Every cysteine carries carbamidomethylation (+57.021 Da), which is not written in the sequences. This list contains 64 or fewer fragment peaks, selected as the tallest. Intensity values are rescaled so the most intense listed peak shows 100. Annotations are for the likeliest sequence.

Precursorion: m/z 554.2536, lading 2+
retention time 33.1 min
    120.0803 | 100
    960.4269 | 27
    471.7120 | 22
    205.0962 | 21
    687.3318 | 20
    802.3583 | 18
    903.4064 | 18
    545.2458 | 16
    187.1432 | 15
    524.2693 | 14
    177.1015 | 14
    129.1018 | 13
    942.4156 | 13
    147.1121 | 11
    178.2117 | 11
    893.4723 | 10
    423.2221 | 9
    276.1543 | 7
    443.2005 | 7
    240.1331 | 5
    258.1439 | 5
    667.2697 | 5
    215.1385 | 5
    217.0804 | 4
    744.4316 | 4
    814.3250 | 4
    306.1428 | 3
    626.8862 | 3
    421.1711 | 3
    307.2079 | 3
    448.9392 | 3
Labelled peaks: 147.1121 [y1 +K], 276.1543 [y2 +E], 423.2221 [y3 +F], 524.2693 [y4 +T], 687.3318 [y5 +Y], 802.3583 [y6 +D], 903.4064 [y7 +T], 960.4269 [y8 +G], 205.0962 [b2 +FG], 306.1428 [b3 +T], 421.1711 [b4 +D], 129.1018 [y1-18], 258.1439 [y2-18], 443.2005 [y7-18(2+)], 942.4156 [y8-18], 471.7120 [y8-18(2+)], 667.2697 [b6-18], 177.1015 [a2], 545.2458 [precursor-18(2+)], 217.0804 [TD internal], 120.0803 [F immonium]
Possible identities:
1) FGTDYTFEK - 99%
Modifications: none
Monoisotopic mass: 1106.4920 Da

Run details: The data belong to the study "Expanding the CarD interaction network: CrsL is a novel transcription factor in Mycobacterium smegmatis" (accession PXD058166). Organism of origin: Mycolicibacterium smegmatis. The sample: material: cells; genotype: ApeB-FLAG; treatment: anhydrotetracycline induction; dose: 10 ng/mL anhydrotetracycline; time: stationary phase (24 h); medium: Middlebrook 7H9 with 0.2% glycerol and 0.05% Tween 80; extract: anti-FLAG immunoprecipitation eluate. Proteins were digested with trypsin. Acquired on Orbitrap Fusion Lumos with HCD.